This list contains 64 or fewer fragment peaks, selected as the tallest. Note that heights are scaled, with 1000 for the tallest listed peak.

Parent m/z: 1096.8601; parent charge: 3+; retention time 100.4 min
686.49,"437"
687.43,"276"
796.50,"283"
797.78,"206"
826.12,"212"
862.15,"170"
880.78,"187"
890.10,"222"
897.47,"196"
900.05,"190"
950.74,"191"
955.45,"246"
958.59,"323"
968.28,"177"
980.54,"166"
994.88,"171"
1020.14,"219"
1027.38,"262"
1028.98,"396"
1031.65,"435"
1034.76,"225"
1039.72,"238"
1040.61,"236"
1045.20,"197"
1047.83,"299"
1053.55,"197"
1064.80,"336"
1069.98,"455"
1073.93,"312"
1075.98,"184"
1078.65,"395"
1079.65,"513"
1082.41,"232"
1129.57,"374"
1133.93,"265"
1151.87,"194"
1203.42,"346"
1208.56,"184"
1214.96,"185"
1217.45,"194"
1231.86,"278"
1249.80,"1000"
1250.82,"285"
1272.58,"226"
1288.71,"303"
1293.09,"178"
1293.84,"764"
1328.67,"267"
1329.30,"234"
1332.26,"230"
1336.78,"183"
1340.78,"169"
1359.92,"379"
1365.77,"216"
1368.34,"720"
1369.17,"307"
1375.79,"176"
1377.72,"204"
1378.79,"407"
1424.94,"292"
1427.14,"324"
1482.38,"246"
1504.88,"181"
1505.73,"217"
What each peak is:
* 796.50 = y7+
* 797.78 = y15++
* 897.47 = y8+
* 955.45 = b17++
* 1020.14 = b18++
* 1031.65 = b10+
* 1039.72 = y10+
* 1151.87 = b21-H2O++
* 1249.80 = y12+ or y22++
* 1288.71 = b12-H2O+
* 1293.09 = y23++
* 1328.67 = y24++
* 1340.78 = b25++
* 1378.79 = y13+
* 1427.14 = b27++
Candidate: GSLFQVASLQDC[+57.0215]FLQQSEPLAATSTGDFNR as its M+1 isotope
Estimated probability: 60%
Lower-ranked matches: anything else (prob. 40%)
Measured neutral mass: 3287.558 Da (M+1 peak)

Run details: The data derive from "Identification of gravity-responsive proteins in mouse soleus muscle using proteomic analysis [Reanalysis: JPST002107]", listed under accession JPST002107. Biological source: Mus musculus. Digest: trypsin. MS/MS on LTQ Orbitrap Elite, fragmentation by CID. Low-resolution MS/MS; allow 0.5 m/z on fragment masses.